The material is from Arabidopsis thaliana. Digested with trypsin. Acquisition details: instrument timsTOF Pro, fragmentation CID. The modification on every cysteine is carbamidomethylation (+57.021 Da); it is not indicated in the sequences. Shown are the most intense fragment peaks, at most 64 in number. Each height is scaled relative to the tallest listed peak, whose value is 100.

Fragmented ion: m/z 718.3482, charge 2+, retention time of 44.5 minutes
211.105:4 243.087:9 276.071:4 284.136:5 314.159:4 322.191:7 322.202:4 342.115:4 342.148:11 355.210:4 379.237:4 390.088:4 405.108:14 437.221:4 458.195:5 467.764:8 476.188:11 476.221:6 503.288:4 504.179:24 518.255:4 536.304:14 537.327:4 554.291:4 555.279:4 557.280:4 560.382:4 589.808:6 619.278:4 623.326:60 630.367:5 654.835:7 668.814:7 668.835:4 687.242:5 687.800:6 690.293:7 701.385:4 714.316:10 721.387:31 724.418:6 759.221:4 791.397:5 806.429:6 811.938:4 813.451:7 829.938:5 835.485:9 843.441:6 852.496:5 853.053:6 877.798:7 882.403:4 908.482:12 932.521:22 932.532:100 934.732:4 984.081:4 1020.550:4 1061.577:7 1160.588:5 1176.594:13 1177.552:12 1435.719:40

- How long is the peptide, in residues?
  The peptide is 12 residues long.

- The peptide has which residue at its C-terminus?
  R = arginine.

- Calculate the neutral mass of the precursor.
  Using (m/z − 1.00728) × 2, the mass is 1434.682 Da.

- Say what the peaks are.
  y2 +FR at 322.191; y3 +D at 437.221; y5 +SV at 623.326; y7 +LV at 835.485; y8 +P at 932.521; y9 +E at 1061.577; y10 +D at 1176.594; y11²⁺ +C at 668.814; b4 at 504.179; b6 +PL at 714.316; b8-H2O at 882.403; CDE internal at 405.108

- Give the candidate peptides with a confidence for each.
  VCDEPLVSVDFR - 99%